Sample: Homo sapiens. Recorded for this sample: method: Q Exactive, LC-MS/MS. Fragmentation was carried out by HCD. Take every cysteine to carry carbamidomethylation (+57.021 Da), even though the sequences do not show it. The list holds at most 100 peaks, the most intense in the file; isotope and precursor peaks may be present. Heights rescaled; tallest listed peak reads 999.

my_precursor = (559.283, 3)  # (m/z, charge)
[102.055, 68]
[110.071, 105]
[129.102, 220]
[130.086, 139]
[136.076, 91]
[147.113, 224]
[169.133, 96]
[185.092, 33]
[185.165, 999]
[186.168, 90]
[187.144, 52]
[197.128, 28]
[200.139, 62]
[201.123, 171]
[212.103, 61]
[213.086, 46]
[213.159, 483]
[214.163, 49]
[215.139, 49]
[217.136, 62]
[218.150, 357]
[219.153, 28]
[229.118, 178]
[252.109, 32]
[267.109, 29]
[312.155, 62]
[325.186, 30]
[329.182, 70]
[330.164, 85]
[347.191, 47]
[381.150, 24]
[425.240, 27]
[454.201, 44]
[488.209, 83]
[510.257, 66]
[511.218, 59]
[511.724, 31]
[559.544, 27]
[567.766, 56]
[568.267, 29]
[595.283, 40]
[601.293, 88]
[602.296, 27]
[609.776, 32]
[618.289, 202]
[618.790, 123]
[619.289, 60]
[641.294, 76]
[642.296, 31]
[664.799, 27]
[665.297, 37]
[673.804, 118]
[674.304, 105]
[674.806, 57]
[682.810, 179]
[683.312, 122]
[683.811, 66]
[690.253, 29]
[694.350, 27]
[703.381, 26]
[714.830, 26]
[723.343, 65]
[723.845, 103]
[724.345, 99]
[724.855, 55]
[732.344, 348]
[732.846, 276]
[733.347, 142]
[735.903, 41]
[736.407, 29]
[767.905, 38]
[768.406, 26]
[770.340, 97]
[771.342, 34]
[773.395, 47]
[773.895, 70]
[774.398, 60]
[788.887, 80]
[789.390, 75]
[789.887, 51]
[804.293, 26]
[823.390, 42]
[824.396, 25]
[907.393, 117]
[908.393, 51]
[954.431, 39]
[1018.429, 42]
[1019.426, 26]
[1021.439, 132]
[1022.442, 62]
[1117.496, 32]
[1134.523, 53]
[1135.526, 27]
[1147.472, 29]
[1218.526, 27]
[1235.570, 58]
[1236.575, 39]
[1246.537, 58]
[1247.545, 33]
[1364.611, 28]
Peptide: VLVETLNHEMYEAK 0.99
Modifications: none; Chemical formula: C74H118N18O24S; Matched intensity: 82%; Bond coverage: 13 of 13; Protein: Amine oxidase [flavin-containing] B (MAOB, P27338); Residues: 245-258; Protein's organism: Homo sapiens; Stretches of unproven order: none
Labelled peaks: a2 at 185.165 | b2 at 213.159 | y2 at 218.150 | y12^2 at 732.344 | y12^2 isotope at 732.846 | y1 at 147.113 | y1-H2O at 129.102 | y10^2 at 618.289 | y11^2 at 682.810 | int. VE at 229.118 | y2-NH3 at 201.123 | y12^2 2nd isotope at 733.347 | y1-NH3 at 130.086 | y8 at 1021.439 | y10^2 isotope at 618.790 | y11^2 isotope at 683.312 | y11-H2O^2 at 673.804 | y7 at 907.393 | Imm-H at 110.071 | y11-H2O^2 isotope at 674.304 | y12-H2O^2 isotope at 723.845 | y12-H2O^2 2nd isotope at 724.345 | y6 at 770.340 | Imm-Y at 136.076 | a2 isotope at 186.168 | y3-NH3 at 330.164 | y13^2 at 788.887 | y5 at 641.294 | y13^2 isotope at 789.390 | y3-H2O at 329.182 | Imm-E at 102.055 | y11^2 2nd isotope at 683.811 | y4 at 510.257 | y12-H2O^2 at 723.343 | y8 isotope at 1022.442 | y2-H2O at 200.139 | y10^2 2nd isotope at 619.289 | y8^2 at 511.218 | y10 at 1235.570 | y11-H2O^2 2nd isotope at 674.806 | y9^2 at 567.766 | y9 at 1134.523 | int. TL-CO at 187.144 | y7 isotope at 908.393 | y13^2 2nd isotope at 789.887 | b2 isotope at 214.163 | int. TL at 215.139 | y3 at 347.191 | y7^2 at 454.201 | y10 isotope at 1236.575 | y6 isotope at 771.342 | y9-NH3 at 1117.496 | int. NH at 252.109 | y10-NH3^2 at 609.776 | y5 isotope at 642.296 | y8^2 isotope at 511.724 | int. HE at 267.109 | y9^2 isotope at 568.267 | y11 at 1364.611 | int. TL-H2O at 197.128 | y2 isotope at 219.153 | y9 isotope at 1135.526 | int. NHE at 381.150